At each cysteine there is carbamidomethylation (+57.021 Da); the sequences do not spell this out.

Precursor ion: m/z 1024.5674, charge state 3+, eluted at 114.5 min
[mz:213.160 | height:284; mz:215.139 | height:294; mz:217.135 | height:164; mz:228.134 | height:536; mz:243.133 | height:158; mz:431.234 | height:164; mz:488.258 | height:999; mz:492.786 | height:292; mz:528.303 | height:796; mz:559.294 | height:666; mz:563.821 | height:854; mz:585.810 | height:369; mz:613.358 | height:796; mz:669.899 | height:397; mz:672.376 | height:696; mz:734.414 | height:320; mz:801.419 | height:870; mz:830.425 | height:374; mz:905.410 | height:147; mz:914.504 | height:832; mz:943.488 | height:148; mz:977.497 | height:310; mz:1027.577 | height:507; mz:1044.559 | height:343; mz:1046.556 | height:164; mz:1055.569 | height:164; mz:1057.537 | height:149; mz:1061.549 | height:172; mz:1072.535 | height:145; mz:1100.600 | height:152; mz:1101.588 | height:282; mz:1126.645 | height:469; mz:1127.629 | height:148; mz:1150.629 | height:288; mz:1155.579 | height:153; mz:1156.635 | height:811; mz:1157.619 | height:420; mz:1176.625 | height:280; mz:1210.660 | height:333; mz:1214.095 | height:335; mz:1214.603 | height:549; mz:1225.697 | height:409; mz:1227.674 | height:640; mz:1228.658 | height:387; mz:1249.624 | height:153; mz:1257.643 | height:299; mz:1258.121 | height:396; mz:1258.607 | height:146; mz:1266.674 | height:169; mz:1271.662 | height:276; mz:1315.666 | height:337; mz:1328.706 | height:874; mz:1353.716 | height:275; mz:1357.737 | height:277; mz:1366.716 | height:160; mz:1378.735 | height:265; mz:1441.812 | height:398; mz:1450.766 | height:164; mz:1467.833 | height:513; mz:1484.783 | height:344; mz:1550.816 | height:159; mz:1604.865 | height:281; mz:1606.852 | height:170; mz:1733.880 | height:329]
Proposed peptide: RVGAGAPVYLAAVLEYLTAEILELAGNAAR
Assignment confidence: confident
Mods: none
Molecular formula: C139H227N37O41
Theoretical neutral mass: 3070.6815 Da
Mass error: -0.4 ppm
Share of listed intensity explained: 63%
Precursor neutral mass: 3070.680 Da
Order taken from the database: R1-L10, N27-R30
Assignments: 213.160 [int. VL] | 215.139 [int. LT] | 228.134 [int. VGA] | 243.133 [int. LE] | 431.234 [y4] | 488.258 [y5] | 492.786 [b10++] | 528.303 [b11++] | 559.294 [y6] | 563.821 [b12++] | 613.358 [b13++] | 669.899 [b14++] | 672.376 [y7] | 734.414 [b15++] | 801.419 [y8] | 914.504 [y9] | 1027.577 [y10] | 1044.559 [y20++] | 1126.645 [b12] | 1127.629 [b22-NH3++] | 1156.635 [y11] | 1210.660 [y12-NH3] | 1225.697 [b13] | 1227.674 [y12] | 1328.706 [y13] | 1441.812 [y14] | 1467.833 [b15] | 1604.865 [y15] | 1733.880 [y16]

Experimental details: Sample organism: Homo sapiens. Sample details: material: lung tissue; clinical group: lung adenocarcinoma tumor; method: nanoLC-MS/MS, Q Exactive Plus, data-dependent, label-free. Fragmentation mode: HCD.